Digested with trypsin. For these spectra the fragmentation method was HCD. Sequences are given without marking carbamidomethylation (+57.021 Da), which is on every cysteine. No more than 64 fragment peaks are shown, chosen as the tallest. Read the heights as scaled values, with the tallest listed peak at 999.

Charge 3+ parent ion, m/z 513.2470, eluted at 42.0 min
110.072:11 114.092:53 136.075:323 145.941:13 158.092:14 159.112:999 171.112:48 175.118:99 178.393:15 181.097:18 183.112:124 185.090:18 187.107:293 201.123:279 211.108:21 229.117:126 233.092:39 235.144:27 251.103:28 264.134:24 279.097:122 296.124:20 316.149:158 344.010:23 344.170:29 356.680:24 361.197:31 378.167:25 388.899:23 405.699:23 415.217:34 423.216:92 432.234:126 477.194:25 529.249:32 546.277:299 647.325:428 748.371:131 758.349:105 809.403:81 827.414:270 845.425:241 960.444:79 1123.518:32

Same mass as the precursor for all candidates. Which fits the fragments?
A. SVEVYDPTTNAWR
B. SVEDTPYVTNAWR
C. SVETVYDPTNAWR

Option A. Match counts for b and y ions: 13 for A, 7 for B and 7 for C.

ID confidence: confident
Explained peaks:
m/z 159.112: a2
m/z 647.325: y5
m/z 136.075: Y immonium
m/z 546.277: y4
m/z 187.107: b2
m/z 201.123: int. VE-CO
m/z 827.414: y7-H2O
m/z 845.425: y7
m/z 316.149: b3
m/z 748.371: y6
m/z 432.234: y3
m/z 229.117: int. VE
m/z 279.097: int. YD
m/z 175.118: y1
m/z 423.216: y7(2+)
m/z 960.444: y8
m/z 415.217: b4
m/z 1123.518: y9
m/z 529.249: y4-NH3
m/z 361.197: y2
m/z 344.170: y2-NH3
m/z 251.103: int. YD-CO
m/z 477.194: int. YDPT
m/z 378.167: int. VYD
m/z 211.108: int. VE-H2O
m/z 158.092: y1-NH3